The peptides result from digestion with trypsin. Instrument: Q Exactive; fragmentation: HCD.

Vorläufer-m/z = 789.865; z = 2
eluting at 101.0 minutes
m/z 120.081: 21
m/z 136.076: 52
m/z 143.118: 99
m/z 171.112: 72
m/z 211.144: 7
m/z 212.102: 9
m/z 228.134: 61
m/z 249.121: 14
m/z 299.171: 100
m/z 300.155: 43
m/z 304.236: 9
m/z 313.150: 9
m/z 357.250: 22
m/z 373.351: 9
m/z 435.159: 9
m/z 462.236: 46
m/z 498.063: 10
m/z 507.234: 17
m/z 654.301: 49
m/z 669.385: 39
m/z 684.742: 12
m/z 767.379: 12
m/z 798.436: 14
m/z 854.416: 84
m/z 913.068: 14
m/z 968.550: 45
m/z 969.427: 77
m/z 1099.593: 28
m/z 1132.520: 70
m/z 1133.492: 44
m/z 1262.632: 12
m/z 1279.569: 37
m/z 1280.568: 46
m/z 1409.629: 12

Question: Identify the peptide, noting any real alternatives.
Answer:
1. GIEFYDSLFNMSR, 0.99

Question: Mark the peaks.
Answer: 507.234 -> y4, 654.301 -> y5 +F, 767.379 -> y6 +L, 854.416 -> y7 +S, 1132.520 -> y9 +YD, 1279.569 -> y10 +F, 171.112 -> b2 +GI, 300.155 -> b3 +E, 143.118 -> a2, 462.236 -> internal-SLFN, 120.081 -> immonium F, 136.076 -> immonium Y, 1280.568 -> y10 M+1